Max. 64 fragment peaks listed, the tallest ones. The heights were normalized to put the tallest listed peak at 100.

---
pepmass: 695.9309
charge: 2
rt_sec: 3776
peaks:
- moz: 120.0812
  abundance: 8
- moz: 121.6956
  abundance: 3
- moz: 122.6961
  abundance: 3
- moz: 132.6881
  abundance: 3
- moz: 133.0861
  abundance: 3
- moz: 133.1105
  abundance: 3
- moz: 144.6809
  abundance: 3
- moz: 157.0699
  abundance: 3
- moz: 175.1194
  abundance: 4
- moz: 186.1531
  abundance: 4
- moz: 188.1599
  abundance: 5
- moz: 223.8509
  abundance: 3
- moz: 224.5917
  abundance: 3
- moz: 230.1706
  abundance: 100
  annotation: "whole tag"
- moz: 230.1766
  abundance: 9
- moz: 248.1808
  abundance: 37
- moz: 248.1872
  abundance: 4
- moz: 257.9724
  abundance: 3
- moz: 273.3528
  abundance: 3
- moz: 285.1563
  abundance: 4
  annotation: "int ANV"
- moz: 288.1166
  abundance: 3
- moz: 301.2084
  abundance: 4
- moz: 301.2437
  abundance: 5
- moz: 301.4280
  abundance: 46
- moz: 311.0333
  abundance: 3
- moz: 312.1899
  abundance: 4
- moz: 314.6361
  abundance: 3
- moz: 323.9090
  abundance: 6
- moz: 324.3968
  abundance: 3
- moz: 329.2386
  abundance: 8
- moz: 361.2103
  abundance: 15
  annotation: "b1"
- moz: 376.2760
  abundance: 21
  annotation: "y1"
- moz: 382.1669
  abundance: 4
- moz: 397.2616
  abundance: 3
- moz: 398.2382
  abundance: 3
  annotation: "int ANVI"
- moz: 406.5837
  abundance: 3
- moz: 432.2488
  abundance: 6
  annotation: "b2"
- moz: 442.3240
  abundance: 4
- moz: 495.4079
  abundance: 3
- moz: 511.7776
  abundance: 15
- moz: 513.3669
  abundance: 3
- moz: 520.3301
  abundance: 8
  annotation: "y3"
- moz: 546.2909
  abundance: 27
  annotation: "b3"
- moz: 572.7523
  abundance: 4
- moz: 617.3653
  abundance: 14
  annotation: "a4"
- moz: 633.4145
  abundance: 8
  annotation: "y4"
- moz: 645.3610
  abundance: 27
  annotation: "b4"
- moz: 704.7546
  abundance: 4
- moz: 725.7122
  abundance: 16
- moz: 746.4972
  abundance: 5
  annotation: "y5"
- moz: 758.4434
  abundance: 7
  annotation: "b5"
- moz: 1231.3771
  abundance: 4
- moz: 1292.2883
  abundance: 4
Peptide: (tmt)-MANVILGSK(tmt) (confidence 99%)
Modifications: a TMT 6/10/11-plex tag on the N-terminus and a TMT 6/10/11-plex tag on K9; Formula: C56[13C]8H113N13[15N]2O16S; Error: +3.8 ppm; Cleavages seen: 7 of 8; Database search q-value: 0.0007; Taxon: Mus musculus; Neutral mass: 1389.847 Da

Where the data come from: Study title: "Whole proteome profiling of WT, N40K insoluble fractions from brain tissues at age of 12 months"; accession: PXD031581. Sample species: Mus musculus. Conditions of this sample: run type: fraction series; material: hippocampus; time: 12 months of age; extract: RIPA-insoluble fraction (8 M urea, 2% SDS); tmt mix: wild type and N40K transgenic; fraction: 35. The digestion used trypsin. How were the spectra acquired? On Q Exactive HF, using HCD.